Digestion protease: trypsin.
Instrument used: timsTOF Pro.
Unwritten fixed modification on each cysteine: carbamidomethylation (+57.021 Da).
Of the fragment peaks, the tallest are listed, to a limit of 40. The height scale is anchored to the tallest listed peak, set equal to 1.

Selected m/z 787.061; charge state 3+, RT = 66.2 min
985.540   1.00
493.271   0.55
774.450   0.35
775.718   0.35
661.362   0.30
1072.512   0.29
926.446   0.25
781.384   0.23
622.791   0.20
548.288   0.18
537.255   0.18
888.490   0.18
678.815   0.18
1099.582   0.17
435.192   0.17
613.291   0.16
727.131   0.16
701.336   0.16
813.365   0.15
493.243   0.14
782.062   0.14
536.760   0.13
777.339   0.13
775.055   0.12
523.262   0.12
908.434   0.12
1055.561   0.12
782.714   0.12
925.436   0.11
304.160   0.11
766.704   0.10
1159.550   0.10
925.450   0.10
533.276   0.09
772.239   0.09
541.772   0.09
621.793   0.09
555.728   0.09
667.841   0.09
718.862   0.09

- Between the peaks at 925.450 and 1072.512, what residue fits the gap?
  Delta = 147.062; match: phenylalanine (F) (residue mass 147.068).

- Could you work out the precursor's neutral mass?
  2358.161 Da, i.e. (m/z − 1.00728) × 3.

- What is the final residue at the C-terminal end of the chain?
  The residue is arginine (R).

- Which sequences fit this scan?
  - SQGGHFPTIFSTNPNLLLMER - 0.99

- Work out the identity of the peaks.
  y2 304.160, y3 435.192, y8++ 493.271, b10++ 536.760, y9-NH3++ 541.772, y4 548.288, b12-H2O++ 621.793, y5 661.362, b13-H2O++ 678.815, y6 774.450, parent-NH3+++ 781.384, y7 888.490, b9-NH3 908.434, b9 925.450, y8 985.540, b10 1072.512, y9 1099.582, b11 1159.550

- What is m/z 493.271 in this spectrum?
  The peak at m/z 493.271 belongs to y8++, i.e. the last 8 residues (PNLLLMER), charge 2+.